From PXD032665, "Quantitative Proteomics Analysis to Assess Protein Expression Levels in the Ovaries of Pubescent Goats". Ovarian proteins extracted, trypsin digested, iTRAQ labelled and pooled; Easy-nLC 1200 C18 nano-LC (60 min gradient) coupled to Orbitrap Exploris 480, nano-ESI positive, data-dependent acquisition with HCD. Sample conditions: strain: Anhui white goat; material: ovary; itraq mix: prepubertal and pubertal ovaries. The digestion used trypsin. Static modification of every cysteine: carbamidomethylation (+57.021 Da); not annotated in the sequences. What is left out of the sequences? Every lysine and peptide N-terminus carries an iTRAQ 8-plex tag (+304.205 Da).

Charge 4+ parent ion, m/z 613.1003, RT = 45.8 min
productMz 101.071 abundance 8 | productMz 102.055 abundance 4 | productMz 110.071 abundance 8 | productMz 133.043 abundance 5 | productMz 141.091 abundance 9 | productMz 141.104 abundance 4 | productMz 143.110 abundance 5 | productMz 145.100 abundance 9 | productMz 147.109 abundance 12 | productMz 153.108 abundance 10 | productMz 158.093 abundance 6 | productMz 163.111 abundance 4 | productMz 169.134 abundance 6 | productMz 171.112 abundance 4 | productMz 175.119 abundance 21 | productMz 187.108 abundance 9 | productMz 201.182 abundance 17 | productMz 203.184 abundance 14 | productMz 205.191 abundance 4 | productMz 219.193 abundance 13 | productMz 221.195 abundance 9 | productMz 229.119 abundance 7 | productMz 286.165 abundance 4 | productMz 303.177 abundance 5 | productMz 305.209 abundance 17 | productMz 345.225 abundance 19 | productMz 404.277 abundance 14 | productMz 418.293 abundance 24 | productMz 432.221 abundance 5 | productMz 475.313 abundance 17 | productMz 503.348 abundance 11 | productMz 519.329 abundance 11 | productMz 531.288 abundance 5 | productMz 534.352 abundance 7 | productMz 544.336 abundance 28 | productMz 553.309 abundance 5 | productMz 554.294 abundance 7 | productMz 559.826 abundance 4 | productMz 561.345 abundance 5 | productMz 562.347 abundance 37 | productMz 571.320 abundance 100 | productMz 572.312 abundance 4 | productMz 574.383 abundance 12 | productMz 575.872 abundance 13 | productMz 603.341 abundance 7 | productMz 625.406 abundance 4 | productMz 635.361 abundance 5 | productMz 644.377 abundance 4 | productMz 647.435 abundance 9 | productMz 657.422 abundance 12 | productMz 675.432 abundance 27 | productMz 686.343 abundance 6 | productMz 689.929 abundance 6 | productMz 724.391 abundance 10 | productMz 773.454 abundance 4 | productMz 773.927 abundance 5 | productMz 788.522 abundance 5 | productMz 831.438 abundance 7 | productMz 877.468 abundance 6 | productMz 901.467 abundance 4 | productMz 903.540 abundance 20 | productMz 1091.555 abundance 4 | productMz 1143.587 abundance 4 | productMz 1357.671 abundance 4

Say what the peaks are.
m/z 571.32: y5
m/z 562.35: b3
m/z 544.34: b3-H2O
m/z 675.43: b4
m/z 418.29: b1
m/z 175.12: y1
m/z 903.54: b6
m/z 345.23: y3
m/z 475.31: b2
m/z 657.42: b4-H2O
m/z 724.39: y10++
m/z 647.44: a4
m/z 101.07: imm. Q
m/z 603.34: y8++
m/z 831.44: y12++
m/z 534.35: a3
m/z 229.12: int(ID)
m/z 554.29: y5-NH3
m/z 686.34: y6
m/z 158.09: y1-NH3
m/z 553.31: y5-H2O
m/z 788.52: b5
m/z 773.93: y11++
m/z 635.36: int(SKD)
m/z 102.06: imm. E
m/z 171.11: int(GL)
m/z 286.17: y5++
m/z 559.83: y7++

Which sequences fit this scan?
IGSLIDVNQSKDPEGLR
Est. probability: 0.99
Likely co-fragmented peptide: VVAPTISSPVCQEQLVEAGR, 4+, precursor 611.83. Ions: y3 303.18, y4 432.22, b2 503.35, y5 531.29, b3 574.38, y8 901.47